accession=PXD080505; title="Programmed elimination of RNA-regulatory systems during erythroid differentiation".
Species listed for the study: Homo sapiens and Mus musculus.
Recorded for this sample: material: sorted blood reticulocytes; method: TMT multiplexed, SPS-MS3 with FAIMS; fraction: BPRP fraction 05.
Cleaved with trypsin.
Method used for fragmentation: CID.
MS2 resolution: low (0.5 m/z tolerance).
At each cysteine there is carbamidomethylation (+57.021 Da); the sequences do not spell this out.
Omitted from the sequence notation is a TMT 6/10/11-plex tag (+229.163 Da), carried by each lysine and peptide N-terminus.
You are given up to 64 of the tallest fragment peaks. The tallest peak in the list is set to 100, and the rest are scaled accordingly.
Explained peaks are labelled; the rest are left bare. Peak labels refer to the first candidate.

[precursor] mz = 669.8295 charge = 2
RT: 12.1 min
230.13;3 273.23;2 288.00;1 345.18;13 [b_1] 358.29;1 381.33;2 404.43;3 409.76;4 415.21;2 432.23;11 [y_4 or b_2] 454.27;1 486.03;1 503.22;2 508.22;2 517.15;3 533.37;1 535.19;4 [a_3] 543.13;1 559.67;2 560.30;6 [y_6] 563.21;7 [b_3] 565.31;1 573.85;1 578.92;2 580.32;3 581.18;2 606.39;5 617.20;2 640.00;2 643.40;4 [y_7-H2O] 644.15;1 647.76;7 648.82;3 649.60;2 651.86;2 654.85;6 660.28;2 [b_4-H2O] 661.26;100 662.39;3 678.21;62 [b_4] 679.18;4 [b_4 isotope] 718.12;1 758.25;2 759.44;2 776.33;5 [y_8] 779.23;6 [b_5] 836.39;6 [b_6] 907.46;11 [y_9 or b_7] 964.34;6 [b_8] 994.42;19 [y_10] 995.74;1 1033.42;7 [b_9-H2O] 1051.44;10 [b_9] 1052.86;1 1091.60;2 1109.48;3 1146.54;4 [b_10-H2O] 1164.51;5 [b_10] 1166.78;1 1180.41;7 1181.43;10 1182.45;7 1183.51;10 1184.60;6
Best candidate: DSMDTGAGSIR
Assignment confidence: very strong
Chemical formula: C50[13C]4H92N15[15N]O21S
Calculated mass: 1337.6448 Da
Source protein: ATPase inhibitor, mitochondrial (Atp5if1, O35143)
Measured neutral mass: 1337.644 Da
Termini: one end was not made by the enzyme
Residues the ladder does not order: S2-M3, A7-G8